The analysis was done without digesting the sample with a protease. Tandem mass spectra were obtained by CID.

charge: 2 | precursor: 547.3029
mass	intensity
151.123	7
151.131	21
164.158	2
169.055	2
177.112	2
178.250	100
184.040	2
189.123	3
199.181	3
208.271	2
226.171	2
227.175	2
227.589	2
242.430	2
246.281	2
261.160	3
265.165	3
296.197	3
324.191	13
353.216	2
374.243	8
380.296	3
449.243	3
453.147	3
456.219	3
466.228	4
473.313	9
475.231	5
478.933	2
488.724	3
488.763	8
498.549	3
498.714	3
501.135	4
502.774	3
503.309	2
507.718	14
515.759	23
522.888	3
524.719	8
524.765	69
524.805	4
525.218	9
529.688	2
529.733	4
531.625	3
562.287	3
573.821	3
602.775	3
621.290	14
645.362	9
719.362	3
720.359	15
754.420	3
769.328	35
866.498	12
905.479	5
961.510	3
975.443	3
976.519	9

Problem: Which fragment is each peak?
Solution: [(189.12, "y2"), (261.16, "b2"), (374.24, "b3"), (449.24, "y4"), (473.31, "b4"), (621.29, "y6"), (645.36, "b6"), (720.36, "y7"), (905.48, "b8"), (976.52, "b9")]

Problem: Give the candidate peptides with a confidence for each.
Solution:
#1 FLLVGDLM(ox)AV: 0.99

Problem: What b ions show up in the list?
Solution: b2, b3, b4, b6, b8 and b9.

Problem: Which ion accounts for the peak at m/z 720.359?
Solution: m/z 720.359 represents y7, namely the last 7 residues (VGDLMAV), charge 1+.